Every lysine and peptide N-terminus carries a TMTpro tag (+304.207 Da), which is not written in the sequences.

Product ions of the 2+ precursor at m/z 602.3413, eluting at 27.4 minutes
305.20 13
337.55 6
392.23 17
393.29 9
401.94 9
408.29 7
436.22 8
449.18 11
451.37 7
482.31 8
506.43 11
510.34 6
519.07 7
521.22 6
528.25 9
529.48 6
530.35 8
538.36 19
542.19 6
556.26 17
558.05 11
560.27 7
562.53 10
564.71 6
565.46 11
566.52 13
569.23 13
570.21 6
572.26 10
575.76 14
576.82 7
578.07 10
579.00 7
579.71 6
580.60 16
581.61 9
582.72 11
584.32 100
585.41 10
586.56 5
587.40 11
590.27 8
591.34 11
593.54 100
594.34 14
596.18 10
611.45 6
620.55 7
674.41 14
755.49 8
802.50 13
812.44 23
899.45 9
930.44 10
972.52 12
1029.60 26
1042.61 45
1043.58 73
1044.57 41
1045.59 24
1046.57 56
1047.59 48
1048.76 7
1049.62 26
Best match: SGPQQQVR
Est. probability: 0.98
PTMs: only the fixed ones
Elemental formula: C44[13C]7H87N15[15N]2O16
Precursor error: -1.0 ppm
Protein: RE74585p (Dmel\CG9775, Q9VN39)
Taxon: Drosophila melanogaster
Precursor neutral mass: 1202.668 Da
Peak annotations: 392.23 b(1), 449.18 b(2), 528.25 b(3)-H2O, 530.35 y(4), 593.54 precursor-H2O++, 674.41 b(4), 755.49 y(6), 802.50 b(5), 812.44 y(7), 930.44 b(6), 1029.60 b(7)

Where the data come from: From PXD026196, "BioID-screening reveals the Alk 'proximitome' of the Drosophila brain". The sample comes from Drosophila melanogaster. Sample conditions: material: larval brain; extract: streptavidin pull-down of biotinylated proteins. The digest was prepared with trypsin. Fragmentation: CID; instrument: Orbitrap Fusion Lumos. Expect fragment mass errors of up to 0.5 m/z.